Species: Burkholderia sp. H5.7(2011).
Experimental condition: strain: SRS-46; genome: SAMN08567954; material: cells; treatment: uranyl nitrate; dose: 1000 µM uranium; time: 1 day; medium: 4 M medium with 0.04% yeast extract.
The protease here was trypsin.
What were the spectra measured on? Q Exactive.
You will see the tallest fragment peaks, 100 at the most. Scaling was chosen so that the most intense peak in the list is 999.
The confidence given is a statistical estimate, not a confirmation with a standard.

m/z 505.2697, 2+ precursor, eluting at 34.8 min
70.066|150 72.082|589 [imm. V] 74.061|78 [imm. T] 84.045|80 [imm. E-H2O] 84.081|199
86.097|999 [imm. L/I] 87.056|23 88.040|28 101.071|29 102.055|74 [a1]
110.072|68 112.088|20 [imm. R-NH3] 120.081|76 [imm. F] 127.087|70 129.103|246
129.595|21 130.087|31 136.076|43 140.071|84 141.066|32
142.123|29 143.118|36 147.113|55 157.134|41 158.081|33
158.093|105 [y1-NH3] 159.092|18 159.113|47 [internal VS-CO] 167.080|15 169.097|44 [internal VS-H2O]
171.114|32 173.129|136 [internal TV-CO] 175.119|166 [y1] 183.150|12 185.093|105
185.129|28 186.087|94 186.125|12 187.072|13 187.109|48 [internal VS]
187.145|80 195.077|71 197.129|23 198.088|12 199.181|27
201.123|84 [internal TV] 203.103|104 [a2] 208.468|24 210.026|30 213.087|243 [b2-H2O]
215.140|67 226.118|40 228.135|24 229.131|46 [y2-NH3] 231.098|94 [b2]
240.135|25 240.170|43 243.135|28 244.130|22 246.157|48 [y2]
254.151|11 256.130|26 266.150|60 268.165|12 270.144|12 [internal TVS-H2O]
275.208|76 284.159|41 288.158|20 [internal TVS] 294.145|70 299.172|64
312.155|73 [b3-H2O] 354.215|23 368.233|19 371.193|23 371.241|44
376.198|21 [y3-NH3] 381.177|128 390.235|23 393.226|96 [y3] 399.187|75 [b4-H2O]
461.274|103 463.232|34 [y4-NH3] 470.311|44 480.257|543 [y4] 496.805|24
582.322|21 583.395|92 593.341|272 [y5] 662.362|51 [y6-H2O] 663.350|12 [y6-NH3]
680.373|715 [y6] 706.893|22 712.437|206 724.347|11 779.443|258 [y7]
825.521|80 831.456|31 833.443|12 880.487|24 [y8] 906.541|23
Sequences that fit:
- ETVSLSFAR | 0.99
Elemental formula: C44H72N12O15; Precursor mass error: +0.8 ppm; Explained intensity: 61%; Backbone bonds with an ion: 8 of 8; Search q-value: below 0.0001; Neutral mass: 1008.525 Da
Looks chimeric with: NAIEIVPVR (2+, m/z 505.80): b2 186.087, b3 299.172, y3 371.241, y4 470.311, y5 583.395, y6 712.437, y7 825.521